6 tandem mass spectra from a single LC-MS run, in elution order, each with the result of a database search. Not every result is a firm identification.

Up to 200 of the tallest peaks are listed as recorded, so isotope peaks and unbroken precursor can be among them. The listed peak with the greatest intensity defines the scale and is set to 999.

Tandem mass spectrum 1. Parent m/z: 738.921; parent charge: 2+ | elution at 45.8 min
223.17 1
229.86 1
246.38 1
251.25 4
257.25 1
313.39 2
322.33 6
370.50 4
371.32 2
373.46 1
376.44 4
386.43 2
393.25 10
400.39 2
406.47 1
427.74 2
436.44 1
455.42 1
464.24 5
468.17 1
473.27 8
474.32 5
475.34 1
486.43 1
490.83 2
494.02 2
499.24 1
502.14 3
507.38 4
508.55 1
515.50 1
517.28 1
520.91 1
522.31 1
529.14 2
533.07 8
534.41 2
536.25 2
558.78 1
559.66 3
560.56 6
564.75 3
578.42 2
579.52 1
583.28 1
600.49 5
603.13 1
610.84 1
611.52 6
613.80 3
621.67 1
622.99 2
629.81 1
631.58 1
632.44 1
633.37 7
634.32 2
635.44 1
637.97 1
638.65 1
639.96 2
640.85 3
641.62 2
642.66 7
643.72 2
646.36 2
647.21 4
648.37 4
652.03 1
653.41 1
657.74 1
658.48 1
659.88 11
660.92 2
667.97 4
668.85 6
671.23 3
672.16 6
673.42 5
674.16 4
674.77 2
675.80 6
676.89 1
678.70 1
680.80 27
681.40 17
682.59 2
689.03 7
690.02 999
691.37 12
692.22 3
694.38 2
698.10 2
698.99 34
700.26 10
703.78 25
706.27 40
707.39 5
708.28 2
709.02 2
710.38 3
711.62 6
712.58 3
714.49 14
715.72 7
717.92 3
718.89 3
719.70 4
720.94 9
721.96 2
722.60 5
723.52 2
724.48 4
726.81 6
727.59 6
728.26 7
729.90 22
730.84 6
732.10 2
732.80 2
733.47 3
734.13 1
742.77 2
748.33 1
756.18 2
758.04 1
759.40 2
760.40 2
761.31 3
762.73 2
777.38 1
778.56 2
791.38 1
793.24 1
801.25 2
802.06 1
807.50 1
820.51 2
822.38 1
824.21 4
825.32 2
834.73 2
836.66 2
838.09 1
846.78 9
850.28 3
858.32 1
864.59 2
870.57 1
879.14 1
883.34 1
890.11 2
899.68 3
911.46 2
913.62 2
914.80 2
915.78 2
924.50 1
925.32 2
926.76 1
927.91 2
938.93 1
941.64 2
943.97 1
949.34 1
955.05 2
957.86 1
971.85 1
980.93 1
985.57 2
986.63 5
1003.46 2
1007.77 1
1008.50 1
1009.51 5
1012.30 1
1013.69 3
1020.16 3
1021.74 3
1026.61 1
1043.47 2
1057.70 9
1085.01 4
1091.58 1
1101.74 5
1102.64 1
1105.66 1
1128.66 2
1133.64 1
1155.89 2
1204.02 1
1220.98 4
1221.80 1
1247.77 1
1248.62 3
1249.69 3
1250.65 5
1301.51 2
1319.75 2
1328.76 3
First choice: (ac)-AHAAAS(ph)IK(tmt)K(tmt)
Posterior probability: 0.60
Alternatives: none
Peaks accounted for: 690.02 -> prec-H3PO4^2+; 729.90 -> prec-H2O^2+

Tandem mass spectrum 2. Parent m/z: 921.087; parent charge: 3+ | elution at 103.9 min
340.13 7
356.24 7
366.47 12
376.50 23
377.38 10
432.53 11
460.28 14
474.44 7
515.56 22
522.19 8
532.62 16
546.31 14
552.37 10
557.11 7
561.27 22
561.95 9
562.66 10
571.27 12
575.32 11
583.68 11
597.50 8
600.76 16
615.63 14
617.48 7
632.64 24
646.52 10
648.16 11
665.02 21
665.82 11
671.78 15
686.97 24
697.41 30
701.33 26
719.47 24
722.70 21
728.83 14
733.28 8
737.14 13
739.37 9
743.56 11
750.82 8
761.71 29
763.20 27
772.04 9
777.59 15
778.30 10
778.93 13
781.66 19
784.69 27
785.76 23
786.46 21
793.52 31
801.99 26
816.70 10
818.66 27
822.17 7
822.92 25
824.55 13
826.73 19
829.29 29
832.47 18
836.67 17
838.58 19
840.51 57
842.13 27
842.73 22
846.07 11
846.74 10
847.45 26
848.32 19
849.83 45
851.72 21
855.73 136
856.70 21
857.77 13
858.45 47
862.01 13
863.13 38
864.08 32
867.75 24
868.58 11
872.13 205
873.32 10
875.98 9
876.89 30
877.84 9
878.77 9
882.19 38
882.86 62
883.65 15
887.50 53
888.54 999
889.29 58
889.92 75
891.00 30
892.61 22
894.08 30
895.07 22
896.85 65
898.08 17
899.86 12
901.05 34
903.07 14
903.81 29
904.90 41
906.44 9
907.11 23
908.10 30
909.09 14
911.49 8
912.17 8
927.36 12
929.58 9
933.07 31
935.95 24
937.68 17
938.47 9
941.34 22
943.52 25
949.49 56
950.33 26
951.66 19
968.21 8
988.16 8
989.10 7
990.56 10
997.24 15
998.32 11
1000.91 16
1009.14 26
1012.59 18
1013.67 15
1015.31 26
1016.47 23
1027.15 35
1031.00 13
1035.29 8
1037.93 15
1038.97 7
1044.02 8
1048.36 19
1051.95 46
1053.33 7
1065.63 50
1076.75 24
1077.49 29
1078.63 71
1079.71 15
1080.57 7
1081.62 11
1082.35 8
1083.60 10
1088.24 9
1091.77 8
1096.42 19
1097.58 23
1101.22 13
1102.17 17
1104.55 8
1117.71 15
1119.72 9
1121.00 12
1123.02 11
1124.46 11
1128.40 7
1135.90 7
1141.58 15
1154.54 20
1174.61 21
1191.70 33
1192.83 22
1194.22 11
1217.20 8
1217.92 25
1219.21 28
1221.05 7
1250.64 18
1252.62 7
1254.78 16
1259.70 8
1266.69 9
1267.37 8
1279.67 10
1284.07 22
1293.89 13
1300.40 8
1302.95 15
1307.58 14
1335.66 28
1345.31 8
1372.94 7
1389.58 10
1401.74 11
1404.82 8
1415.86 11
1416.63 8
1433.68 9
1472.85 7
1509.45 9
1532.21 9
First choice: (tmt)-MVSSEGS(ph)TESEHLEGMEAGQK(tmt)
Posterior probability: 0.60
Alternatives: (tmt)-MVSS(ph)EGSTESEHLEGMEAGQK(tmt) [0.15]; (tmt)-MVS(ph)SEGSTESEHLEGMEAGQK(tmt) [0.10]; (tmt)-MVSSEGSTES(ph)EHLEGMEAGQK(tmt) [0.05]
The site of the modification is ambiguous.
Organism: Mus musculus
Peaks accounted for (best match): 561.27 -> y3; 665.02 -> y10^2+; 793.52 -> b13-H3PO4^2+; 888.54 -> prec-H3PO4^3+; 892.61 -> y6; 907.11 -> b14^2+; 949.49 -> y7; 950.33 -> y7 isotope; 1051.95 -> b18-H3PO4^2+; 1065.63 -> b17^2+; 1078.63 -> y8; 1079.71 -> y8 isotope; 1191.70 -> y9; 1192.83 -> y9 isotope; 1335.66 -> b11-H3PO4

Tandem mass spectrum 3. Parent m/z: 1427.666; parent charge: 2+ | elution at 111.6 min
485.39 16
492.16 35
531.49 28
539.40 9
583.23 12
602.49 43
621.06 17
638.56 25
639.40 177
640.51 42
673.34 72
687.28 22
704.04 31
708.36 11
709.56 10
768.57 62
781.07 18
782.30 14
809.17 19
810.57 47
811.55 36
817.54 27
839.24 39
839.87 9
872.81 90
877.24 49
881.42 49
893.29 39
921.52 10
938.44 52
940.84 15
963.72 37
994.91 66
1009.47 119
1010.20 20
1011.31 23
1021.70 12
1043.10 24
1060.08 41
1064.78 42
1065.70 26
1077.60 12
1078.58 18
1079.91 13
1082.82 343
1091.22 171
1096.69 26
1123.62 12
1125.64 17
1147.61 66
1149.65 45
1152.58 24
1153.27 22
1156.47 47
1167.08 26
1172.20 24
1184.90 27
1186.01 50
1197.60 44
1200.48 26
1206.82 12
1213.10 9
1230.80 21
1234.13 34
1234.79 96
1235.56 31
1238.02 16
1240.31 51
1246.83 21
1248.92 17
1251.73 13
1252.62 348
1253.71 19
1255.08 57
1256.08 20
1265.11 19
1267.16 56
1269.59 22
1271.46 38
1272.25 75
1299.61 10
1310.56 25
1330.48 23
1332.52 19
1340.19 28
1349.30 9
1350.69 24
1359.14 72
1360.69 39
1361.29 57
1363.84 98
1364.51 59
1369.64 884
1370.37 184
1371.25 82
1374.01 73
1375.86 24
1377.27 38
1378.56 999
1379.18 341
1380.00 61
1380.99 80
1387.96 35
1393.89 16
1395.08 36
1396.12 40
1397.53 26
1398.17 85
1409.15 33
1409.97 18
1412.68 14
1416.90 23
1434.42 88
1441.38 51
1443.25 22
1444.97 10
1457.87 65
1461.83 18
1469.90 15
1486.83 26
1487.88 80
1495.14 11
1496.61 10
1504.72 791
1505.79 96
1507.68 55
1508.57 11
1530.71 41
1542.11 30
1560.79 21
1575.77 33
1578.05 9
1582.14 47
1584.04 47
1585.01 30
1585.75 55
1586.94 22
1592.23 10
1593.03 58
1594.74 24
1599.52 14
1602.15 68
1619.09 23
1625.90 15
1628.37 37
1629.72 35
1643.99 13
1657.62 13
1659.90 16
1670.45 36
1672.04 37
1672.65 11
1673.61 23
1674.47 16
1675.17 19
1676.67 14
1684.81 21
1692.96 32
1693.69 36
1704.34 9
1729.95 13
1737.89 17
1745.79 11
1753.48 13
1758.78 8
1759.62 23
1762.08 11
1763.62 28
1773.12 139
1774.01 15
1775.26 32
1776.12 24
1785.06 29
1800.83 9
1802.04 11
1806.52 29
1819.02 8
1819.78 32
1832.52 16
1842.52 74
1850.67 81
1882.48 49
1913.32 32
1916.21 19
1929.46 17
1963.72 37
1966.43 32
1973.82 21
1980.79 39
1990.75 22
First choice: (tmt)-ETAAAHQASSS(ph)PPIDAATAEPYGFR
Posterior probability: 0.95
Alternatives: none
Organism: Mus musculus
Peaks accounted for: 531.49 -> b3; 602.49 -> b4; 639.40 -> y5; 640.51 -> y5 isotope; 673.34 -> b5; 768.57 -> y6; 810.57 -> b6; 938.44 -> b7; 1009.47 -> b8; 1082.82 -> y10; 1096.69 -> b9; 1197.60 -> y11; 1252.62 -> b11-H3PO4; 1253.71 -> b11-H3PO4 isotope; 1350.69 -> b11; 1378.56 -> prec-H3PO4^2+; 1486.83 -> y14-H2O; 1487.88 -> y14-NH3; 1504.72 -> y14; 1505.79 -> y14 isotope; 1773.12 -> b15; 1774.01 -> b15 isotope

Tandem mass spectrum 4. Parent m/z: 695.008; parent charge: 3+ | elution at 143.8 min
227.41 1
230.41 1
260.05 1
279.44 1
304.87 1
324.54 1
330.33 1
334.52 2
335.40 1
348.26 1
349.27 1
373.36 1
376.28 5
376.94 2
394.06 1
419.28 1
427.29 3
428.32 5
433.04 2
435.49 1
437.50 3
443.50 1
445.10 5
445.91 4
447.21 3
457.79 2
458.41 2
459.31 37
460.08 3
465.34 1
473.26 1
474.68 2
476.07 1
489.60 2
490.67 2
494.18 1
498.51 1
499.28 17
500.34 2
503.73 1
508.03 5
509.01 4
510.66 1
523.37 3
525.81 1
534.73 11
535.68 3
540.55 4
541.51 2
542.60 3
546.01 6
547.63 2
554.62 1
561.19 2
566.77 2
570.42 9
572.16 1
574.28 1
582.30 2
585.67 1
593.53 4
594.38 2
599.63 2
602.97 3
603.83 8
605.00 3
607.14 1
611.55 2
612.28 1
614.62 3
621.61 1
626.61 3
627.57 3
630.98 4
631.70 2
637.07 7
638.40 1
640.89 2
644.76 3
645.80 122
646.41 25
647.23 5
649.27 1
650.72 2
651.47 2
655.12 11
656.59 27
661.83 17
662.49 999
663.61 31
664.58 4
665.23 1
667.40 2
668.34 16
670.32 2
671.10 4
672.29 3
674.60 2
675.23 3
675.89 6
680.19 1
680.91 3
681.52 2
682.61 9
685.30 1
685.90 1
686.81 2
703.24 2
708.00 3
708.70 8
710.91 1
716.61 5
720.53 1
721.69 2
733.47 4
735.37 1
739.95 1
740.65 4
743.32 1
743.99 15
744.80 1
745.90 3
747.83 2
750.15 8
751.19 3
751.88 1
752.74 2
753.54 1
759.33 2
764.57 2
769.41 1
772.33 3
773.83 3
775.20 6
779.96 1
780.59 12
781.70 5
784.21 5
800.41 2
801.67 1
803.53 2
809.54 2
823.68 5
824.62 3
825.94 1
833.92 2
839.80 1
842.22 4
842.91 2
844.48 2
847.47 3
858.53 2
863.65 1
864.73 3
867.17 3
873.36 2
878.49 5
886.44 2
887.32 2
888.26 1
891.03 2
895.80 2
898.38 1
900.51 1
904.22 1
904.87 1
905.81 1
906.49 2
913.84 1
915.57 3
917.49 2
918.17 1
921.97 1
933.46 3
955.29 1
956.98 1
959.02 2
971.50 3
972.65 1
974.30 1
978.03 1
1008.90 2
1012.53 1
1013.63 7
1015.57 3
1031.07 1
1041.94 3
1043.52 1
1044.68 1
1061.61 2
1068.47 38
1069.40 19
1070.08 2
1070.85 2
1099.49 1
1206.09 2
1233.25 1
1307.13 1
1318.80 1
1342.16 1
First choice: (tmt)-SLS(ph)APLHPEFEEVYR
Posterior probability: 0.50
Alternatives: (tmt)-S(ph)LSAPLHPEFEEVYR [0.40]
The site of the modification is ambiguous.
Organism: Mus musculus
Peaks accounted for (best match): 459.31 -> b7-H3PO4^2+; 645.80 -> b10-H3PO4^2+; 662.49 -> prec-H3PO4^3+; 1068.47 -> y8; 1069.40 -> y8 isotope

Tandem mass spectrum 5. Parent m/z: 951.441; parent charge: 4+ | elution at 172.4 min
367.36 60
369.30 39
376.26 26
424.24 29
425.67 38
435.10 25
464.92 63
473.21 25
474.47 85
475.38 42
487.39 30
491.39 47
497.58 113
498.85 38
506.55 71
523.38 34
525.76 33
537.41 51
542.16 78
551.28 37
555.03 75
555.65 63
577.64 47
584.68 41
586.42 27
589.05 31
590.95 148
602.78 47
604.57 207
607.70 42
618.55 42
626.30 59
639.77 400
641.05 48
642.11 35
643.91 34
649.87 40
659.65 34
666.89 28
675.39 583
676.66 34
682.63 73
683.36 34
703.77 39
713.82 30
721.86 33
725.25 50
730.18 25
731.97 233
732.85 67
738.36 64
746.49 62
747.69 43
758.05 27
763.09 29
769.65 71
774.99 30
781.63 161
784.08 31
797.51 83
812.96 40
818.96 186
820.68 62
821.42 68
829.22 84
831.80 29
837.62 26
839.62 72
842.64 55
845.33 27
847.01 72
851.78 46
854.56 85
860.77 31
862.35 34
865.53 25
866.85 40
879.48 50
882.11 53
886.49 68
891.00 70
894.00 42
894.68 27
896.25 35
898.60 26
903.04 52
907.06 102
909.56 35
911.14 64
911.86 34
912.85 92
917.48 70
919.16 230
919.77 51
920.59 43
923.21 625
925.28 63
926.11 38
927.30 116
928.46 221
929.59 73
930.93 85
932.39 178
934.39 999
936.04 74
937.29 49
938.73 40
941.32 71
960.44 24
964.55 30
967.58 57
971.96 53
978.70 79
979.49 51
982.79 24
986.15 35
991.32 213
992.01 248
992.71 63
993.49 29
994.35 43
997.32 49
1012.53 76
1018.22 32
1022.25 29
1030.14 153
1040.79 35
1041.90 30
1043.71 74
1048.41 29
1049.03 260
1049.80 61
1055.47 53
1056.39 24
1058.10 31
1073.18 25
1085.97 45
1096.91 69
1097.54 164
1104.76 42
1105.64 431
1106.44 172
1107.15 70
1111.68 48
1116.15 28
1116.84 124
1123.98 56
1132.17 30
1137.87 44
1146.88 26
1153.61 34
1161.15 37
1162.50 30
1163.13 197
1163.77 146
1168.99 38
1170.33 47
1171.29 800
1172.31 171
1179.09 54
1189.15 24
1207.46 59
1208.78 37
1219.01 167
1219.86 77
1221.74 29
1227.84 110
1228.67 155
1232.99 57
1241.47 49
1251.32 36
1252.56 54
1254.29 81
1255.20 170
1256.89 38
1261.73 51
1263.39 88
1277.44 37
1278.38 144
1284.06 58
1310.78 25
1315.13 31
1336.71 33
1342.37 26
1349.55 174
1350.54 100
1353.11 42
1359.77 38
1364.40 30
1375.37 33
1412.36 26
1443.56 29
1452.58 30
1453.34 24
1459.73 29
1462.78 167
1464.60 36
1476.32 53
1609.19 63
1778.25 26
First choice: (tmt)-GAES(ph)AES(ph)ADAAIMNNDPNFTETIDESK(tmt)K(tmt)
Posterior probability: 0.99
Alternatives: none
Organism: Mus musculus
Peaks accounted for: 376.26 -> y1; 639.77 -> b10^2+ or y7^2+; 675.39 -> b11^2+; 725.25 -> b5; 797.51 -> b13^2+; 818.96 -> y17^3+; 854.56 -> b14^2+; 923.21 -> b7-H3PO4; 927.30 -> prec-H3PO4^4+; 928.46 -> y21^3+; 934.39 -> y12^2+; 1049.03 -> y14^2+; 1105.64 -> y15^2+; 1171.29 -> y16^2+; 1207.46 -> b9; 1227.84 -> y17^2+; 1254.29 -> b21-H2O^2+ or y18-H2O^2+; 1263.39 -> y18^2+ or b21^2+; 1278.38 -> b10; 1349.55 -> b11; 1350.54 -> b11 isotope; 1462.78 -> b12

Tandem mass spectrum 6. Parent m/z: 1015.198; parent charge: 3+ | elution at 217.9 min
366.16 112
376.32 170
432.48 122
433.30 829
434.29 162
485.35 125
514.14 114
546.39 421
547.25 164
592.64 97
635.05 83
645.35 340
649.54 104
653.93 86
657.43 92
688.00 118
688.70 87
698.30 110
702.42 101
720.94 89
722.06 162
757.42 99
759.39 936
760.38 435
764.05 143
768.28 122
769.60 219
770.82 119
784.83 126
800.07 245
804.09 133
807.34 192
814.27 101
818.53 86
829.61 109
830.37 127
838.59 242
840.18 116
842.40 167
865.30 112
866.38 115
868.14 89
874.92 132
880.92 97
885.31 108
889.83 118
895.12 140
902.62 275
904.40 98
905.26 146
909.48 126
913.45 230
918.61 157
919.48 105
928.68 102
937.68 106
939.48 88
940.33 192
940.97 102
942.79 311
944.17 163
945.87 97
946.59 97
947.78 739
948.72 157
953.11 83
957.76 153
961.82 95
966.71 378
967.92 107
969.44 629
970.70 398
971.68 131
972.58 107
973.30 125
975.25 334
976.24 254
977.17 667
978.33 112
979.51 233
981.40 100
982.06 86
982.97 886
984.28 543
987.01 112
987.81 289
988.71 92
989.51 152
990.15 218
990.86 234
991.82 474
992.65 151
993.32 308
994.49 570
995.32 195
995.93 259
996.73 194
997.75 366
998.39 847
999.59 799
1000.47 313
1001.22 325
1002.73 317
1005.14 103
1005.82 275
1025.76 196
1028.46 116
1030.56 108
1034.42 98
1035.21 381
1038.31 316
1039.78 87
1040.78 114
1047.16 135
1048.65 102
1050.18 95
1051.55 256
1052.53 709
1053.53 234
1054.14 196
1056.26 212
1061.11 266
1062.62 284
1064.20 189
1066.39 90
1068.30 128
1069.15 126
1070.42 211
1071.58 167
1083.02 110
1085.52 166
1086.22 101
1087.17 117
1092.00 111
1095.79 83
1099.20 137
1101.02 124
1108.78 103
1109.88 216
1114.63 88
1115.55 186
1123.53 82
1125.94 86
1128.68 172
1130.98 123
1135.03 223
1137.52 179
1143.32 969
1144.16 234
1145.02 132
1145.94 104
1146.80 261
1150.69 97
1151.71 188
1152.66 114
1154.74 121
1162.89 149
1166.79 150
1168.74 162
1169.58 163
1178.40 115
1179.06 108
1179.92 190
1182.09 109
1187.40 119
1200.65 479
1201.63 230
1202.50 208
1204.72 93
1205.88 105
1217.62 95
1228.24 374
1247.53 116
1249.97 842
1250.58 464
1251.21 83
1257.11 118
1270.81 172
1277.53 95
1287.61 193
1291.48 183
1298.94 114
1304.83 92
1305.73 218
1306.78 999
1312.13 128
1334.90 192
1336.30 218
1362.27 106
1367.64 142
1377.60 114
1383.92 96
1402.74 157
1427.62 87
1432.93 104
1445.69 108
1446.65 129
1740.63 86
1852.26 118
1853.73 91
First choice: (tmt)-TGQGDAPLTPPT(ph)PVDLDLDWVLGK(tmt)
Posterior probability: 0.80
Alternatives: (tmt)-TGQGDAPLT(ph)PPTPVDLDLDWVLGK(tmt) [0.10]
The site of the modification is ambiguous.
Organism: Mus musculus
Peaks accounted for (best match): 376.32 -> y1; 433.30 -> y2; 434.29 -> y2 isotope; 546.39 -> y3; 547.25 -> y3 isotope; 645.35 -> y4; 759.39 -> b6; 760.38 -> b6 isotope; 800.07 -> y12^2+; 944.17 -> b17-H3PO4^2+; 946.59 -> y6; 969.44 -> b8; 982.97 -> prec-H3PO4^3+; 987.81 -> y15^2+; 993.32 -> b17^2+; 1038.31 -> y16^2+; 1052.53 -> b9-H2O; 1143.32 -> y18^2+; 1249.97 -> b21^2+; 1334.90 -> b23^2+; 1402.74 -> y10; 1445.69 -> b12

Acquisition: The analysed material came from Mus musculus. The study asks how striatal RasGRP1 contributes to L-DOPA-induced dyskinesia in a 6-hydroxydopamine lesioned mouse model of Parkinson disease. Striatum from wild type and RasGRP1 knockout mice treated with L-DOPA was analysed by TMT-labelled phosphoproteomics, with both genotypes multiplexed in each plex. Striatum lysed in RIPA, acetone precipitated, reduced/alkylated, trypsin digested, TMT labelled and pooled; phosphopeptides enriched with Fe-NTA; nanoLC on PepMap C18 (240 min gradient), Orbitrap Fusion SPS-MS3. The sample: material: striatum; treatment: L-DOPA; extract: phosphopeptide enrichment (Fe-NTA). Protease used: trypsin. Instrument: Orbitrap Fusion, CID. MS2 resolution: low (0.5 m/z tolerance).